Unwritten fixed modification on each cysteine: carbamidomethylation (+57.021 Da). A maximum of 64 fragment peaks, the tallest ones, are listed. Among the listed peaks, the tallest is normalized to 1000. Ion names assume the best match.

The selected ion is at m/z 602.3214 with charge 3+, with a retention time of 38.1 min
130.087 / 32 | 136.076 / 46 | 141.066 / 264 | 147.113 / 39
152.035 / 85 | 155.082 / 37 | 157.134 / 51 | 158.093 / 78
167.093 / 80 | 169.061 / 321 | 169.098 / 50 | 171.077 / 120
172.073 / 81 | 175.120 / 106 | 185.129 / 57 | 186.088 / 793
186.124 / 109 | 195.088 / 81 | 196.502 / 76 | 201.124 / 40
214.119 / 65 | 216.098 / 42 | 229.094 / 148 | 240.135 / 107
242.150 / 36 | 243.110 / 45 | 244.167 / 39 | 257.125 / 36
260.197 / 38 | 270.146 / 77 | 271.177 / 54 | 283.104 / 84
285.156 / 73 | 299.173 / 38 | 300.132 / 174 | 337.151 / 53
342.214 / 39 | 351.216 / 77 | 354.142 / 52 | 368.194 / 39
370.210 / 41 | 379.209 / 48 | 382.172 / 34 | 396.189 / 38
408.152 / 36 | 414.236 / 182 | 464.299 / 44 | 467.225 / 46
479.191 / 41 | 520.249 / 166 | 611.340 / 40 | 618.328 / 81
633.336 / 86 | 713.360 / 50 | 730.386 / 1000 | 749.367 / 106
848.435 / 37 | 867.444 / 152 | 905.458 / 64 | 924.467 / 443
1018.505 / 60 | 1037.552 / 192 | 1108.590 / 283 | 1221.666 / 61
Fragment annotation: y1 +R 175.120; y6 520.249; y7 +L 633.336; y8 +P 730.386; y9 +H 867.444; y10 +G 924.467; y11 +L 1037.552; y12 +A 1108.590; y13 +I 1221.666; y13^2+ 611.340; b2 +AN 186.088; b3 +V 285.156; y8-NH3 713.360; b2-NH3 169.061; b4-NH3 382.172; a2 158.093; int AI-CO 157.134; int GH-CO 167.093; int NG 172.073; int AI 185.129; int NV-CO 186.124; int GH 195.088; int NV 214.119; int NGG 229.094; int GAI 242.150; int GGAI 299.173; int NGGA 300.132; int ALGH 379.209
Call: ANVNGGAIALGHPLGGSGSR
Est. probability: 0.99
Modified residues: none; Formula: C75H125N27O25; Monoisotopic mass: 1803.9340 Da; Mass error: +4.6 ppm; Species: Equus caballus; Order taken from the database: A1-N2, N4-A7, G15-S19

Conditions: In terms of species, the sample is from Equus caballus. The sample: material: dental pulp of cheek tooth; extract: guanidine hydrochloride extract. Digestion of the proteins employed trypsin. Data acquired on Q Exactive HF.